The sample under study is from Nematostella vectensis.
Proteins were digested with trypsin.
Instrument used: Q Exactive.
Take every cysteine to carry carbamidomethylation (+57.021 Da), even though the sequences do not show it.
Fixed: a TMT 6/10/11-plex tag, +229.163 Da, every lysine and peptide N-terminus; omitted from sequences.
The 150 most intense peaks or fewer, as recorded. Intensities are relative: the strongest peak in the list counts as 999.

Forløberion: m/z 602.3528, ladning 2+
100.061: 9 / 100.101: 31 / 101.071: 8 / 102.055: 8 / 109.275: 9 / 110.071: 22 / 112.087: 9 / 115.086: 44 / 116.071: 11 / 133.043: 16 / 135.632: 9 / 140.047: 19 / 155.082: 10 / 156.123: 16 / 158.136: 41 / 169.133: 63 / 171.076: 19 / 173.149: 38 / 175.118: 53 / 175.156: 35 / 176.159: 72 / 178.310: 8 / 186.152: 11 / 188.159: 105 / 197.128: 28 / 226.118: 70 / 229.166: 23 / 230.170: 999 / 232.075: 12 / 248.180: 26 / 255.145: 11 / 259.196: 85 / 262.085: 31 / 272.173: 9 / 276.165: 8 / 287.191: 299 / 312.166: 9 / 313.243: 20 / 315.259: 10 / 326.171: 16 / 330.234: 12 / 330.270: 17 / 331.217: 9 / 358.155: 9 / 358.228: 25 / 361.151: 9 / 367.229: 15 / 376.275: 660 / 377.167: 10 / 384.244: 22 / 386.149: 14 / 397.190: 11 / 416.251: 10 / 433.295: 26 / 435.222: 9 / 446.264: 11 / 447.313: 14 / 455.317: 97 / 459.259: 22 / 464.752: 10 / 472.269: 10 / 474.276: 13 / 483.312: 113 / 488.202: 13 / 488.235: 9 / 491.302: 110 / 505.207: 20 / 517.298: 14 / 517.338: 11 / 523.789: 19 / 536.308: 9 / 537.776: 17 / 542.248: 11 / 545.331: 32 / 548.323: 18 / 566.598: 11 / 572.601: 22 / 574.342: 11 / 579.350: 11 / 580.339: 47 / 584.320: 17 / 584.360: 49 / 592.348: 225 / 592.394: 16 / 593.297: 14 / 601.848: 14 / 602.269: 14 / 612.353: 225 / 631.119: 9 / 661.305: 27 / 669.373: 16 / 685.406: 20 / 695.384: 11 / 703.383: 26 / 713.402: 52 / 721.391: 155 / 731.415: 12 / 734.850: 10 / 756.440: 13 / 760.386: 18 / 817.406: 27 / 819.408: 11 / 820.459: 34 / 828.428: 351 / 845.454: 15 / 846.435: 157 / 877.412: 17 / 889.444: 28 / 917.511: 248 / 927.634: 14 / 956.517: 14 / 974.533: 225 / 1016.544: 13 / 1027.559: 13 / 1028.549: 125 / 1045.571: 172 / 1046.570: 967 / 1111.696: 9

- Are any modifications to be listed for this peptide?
  No.

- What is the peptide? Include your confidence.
  GPVETDK, 99%

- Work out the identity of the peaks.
  376.275 = y1; 491.302 = y2; 592.348 = y3; 721.391 = y4; 820.459 = y5; 917.511 = y6; 459.259 = y6++; 287.191 = b1; 384.244 = b2; 483.312 = b3; 612.353 = b4; 713.402 = b5; 828.428 = b6; 474.276 = y2-NH3; 574.342 = y3-H2O; 703.383 = y4-H2O; 695.384 = b5-H2O; 259.196 = a1; 455.317 = a3; 584.360 = a4; 685.406 = a5; 326.171 = internal PVE; 542.248 = internal PVETD; 102.055 = Imm-E; 230.170 = whole tag